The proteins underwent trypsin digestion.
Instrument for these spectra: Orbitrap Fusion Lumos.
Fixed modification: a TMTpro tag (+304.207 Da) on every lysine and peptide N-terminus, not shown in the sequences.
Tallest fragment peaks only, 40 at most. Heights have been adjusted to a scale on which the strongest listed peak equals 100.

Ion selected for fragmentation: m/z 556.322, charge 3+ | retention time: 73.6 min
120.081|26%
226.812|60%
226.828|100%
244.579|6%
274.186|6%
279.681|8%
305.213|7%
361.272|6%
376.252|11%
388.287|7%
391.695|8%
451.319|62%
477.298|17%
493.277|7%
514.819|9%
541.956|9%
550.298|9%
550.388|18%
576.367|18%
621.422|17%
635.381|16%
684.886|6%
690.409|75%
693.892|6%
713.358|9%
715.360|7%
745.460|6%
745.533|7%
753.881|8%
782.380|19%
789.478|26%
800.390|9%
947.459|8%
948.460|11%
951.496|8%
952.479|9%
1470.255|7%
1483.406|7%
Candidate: GMGYSFVAVK
Match confidence: 0.99
Alternatives: -
Elemental formula: C65[13C]14H125N13[15N]4O19S
Explained intensity: 29%
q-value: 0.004
Stretches of unproven order: G1-M2
Interpreted peaks:
- Imm-F, 120.081
- intact tag, 305.213
- y1, 451.319
- b2, 493.277
- b3, 550.298
- y2, 550.388
- y3, 621.422
- b4, 713.358
- b5-18, 782.380
- b5, 800.390
- b6, 947.459